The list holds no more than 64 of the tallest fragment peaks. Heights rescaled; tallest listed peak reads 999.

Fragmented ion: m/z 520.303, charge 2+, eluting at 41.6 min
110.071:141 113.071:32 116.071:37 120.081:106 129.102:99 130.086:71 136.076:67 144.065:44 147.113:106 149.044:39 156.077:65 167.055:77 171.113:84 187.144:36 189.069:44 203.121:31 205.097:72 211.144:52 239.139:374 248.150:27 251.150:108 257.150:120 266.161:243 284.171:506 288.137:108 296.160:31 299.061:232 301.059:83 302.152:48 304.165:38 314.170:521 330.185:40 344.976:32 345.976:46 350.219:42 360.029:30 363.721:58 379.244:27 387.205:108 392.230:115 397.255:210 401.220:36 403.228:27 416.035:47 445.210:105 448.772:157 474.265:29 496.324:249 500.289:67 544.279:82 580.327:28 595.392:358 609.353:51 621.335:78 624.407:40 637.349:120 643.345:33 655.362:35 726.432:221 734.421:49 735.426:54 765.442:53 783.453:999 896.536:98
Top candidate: (ac)-TIGMVVIHK 99%
Elemental formula: C47H82N12O12S
Monoisotopic mass: 1038.5896 Da
Intensity explained: 76%
Cleavages seen: 8 of 8
Protein's organism: Homo sapiens
Neutral mass: 1038.591 Da
Order not fixed by the main ion series: none
Peak identities:
110.071 141 immonium H
113.071 32 none
116.071 37 a1
120.081 106 none
129.102 99 y1-H2O
130.086 71 y1-NH3
136.076 67 none
144.065 44 b1
147.113 106 y1
149.044 39 none
156.077 65 none
167.055 77 none
171.113 84 internal-IG
187.144 36 none
189.069 44 internal-GM
203.121 31 none
205.097 72 none
211.144 52 none
239.139 374 b2-H2O
248.150 27 none
251.150 108 internal-IH
257.150 120 b2
266.161 243 y2-H2O
284.171 506 y2
288.137 108 internal-GMV
296.160 31 b3-H2O
299.061 232 none
301.059 83 none
302.152 48 internal-IGM
304.165 38 none
314.170 521 b3
330.185 40 internal-MVV
344.976 32 none
345.976 46 none
350.219 42 internal-VIH
360.029 30 none
363.721 58 y6++
379.244 27 y3-H2O
387.205 108 internal-GMVV
392.230 115 y7++
397.255 210 y3
401.220 36 internal-IGMV
403.228 27 none
416.035 47 none
445.210 105 b4
448.772 157 y8++
474.265 29 none
496.324 249 y4
500.289 67 none
544.279 82 b5
580.327 28 none
595.392 358 y5
609.353 51 none
621.335 78 none
624.407 40 none
637.349 120 none
643.345 33 b6
655.362 35 none
726.432 221 y6
734.421 49 none
735.426 54 none
765.442 53 none
783.453 999 y7
896.536 98 y8

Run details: This sample is of Homo sapiens origin. Fragmentation was done with HCD.